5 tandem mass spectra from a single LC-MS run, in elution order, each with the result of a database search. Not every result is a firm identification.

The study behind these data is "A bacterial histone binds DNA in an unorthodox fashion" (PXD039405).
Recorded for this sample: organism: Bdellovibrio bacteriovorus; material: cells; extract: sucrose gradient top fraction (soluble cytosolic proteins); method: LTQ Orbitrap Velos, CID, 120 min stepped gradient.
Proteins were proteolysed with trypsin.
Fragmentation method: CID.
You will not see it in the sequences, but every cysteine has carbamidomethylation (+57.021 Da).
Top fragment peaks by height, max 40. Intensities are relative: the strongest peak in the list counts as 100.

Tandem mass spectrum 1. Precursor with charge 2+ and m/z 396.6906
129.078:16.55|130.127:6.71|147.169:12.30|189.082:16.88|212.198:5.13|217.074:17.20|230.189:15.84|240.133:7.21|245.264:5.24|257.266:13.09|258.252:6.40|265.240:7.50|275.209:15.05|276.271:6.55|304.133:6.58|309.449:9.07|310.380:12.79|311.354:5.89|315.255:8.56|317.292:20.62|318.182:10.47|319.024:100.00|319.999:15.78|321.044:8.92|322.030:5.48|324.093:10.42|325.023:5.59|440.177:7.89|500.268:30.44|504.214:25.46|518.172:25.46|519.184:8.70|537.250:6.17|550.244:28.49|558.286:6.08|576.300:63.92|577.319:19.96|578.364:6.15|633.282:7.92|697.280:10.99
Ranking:
#1 SEGEDKK (prob. 0.35)
Measured neutral mass: 791.367 Da
Ions assigned: 189.082 [a(2)], 217.074 [b(2)], 275.209 [y(2)], 518.172 [b(5)], 519.184 [b(5) 13C], 558.286 [y(5)-H2O], 576.300 [y(5)]

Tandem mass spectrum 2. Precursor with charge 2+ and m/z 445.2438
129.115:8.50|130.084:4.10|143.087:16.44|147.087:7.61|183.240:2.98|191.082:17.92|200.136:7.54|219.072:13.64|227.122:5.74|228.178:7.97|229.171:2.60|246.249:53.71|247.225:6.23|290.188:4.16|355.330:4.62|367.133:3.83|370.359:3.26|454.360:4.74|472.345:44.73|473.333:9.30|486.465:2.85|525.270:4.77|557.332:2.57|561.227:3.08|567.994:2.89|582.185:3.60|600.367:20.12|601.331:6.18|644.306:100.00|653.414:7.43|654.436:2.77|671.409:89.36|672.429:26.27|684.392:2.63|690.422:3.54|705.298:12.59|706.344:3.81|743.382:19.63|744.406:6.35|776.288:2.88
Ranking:
#1 SMAKPEVK (prob. 0.98)
PTMs: none | Elemental formula: C38H68N10O12S | Measured neutral mass: 888.473 Da | Order not shown by the fragments: S1-M2, K4-E6
Ions assigned: 130.084 [y(1)-NH3], 191.082 [a(2)], 200.136 [AK internal], 219.072 [b(2)], 600.367 [y(5)], 644.306 [b(6)], 653.414 [y(6)-H2O], 671.409 [y(6)], 743.382 [b(7)]

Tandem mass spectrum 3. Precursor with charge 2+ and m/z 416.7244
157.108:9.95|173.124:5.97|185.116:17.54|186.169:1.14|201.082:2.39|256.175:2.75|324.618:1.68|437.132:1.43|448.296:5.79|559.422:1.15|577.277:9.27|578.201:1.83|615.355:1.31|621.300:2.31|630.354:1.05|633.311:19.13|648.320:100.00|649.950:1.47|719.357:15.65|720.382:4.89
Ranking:
#1 LAAEATEK (prob. 0.90)
PTMs: none | Elemental formula: C35H61N9O14 | Measured neutral mass: 831.434 Da | Order not shown by the fragments: E4-K8
Ions assigned: 256.175 [b(3)], 577.277 [y(5)], 648.320 [y(6)], 719.357 [y(7)]

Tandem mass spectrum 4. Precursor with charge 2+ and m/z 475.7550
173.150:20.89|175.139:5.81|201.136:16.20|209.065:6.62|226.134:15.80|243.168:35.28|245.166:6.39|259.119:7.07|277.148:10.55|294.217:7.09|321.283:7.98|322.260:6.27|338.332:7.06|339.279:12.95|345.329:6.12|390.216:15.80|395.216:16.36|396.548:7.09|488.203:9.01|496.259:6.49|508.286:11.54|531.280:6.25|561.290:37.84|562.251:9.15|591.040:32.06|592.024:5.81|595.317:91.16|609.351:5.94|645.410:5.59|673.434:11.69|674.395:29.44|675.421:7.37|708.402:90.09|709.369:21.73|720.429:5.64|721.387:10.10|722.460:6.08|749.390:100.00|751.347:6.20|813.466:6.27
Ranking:
#1 NQISLTM(+15.99)K (prob. 0.70)
Measured neutral mass: 949.495 Da
Ions assigned: 508.286 [y(4)], 595.317 [y(5)], 708.402 [y(6)]

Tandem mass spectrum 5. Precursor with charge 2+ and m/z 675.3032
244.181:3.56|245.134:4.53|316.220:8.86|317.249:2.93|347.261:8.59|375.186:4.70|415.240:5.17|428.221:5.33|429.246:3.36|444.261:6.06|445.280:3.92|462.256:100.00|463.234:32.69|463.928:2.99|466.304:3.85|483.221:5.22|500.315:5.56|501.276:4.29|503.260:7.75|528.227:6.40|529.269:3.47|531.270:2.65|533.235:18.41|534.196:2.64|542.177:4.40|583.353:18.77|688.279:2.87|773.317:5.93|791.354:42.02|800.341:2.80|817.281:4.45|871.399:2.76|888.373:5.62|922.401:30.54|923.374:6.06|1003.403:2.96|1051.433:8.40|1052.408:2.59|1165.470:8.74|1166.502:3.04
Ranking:
#1 ALNEMEEADTAR (prob. 0.99)
PTMs: none | Elemental formula: C53H88N16O23S | Measured neutral mass: 1348.592 Da | Order not shown by the fragments: A1-L2, E7-A8, T10-R12
Ions assigned: 428.221 [b(4)], 688.279 [b(6)], 791.354 [y(7)], 888.373 [b(8)], 922.401 [y(8)], 1003.403 [b(9)], 1051.433 [y(9)], 1165.470 [y(10)]